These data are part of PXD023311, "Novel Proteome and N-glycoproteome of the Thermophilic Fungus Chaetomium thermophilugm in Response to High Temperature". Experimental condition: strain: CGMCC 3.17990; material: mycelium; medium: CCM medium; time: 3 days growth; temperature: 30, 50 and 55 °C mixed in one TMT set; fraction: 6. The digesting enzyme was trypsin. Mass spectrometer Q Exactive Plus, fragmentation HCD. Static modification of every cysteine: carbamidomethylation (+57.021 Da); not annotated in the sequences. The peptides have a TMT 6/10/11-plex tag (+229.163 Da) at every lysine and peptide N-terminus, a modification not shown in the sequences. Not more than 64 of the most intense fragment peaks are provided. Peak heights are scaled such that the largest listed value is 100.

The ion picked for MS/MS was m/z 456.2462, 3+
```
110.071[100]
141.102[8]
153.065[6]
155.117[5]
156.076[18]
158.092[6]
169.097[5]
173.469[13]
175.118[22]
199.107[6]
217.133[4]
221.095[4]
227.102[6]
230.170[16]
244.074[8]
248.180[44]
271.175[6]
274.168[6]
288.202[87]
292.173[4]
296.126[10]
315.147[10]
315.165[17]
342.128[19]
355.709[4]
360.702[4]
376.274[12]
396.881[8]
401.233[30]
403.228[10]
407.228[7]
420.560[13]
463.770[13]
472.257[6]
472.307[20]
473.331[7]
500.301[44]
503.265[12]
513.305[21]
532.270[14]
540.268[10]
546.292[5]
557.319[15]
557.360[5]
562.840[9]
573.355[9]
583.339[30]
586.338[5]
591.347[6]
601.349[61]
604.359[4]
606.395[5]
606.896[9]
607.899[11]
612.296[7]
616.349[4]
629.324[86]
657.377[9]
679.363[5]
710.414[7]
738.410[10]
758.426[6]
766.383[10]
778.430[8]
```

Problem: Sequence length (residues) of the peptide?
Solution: The peptide is 10 residues long.

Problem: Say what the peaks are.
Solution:
175.118: y(1) +R
288.202: y(2) +L
403.228: y(3) +D
532.270: y(4) +E
629.324: y(5) +P
315.165: y(5)++
766.383: y(6) +H
401.233: b(2) +GN
500.301: b(3) +V
601.349: b(4) +T
738.410: b(5) +H
540.268: b(8)++ +PED
158.092: y(1)-NH3
271.175: y(2)-NH3
612.296: y(5)-NH3
583.339: b(4)-H2O
360.702: b(5)-H2O++
472.307: a(3)
573.355: a(4)
710.414: a(5)
199.107: int(PE-CO)
227.102: int(PE)
342.128: int(PED)
110.071: H immonium
230.170: cleaved tag

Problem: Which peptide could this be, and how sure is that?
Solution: GNVTHPEDLR
Chance of being right: 99%

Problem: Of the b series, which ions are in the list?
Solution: b2, b3, b4, b5 and b8.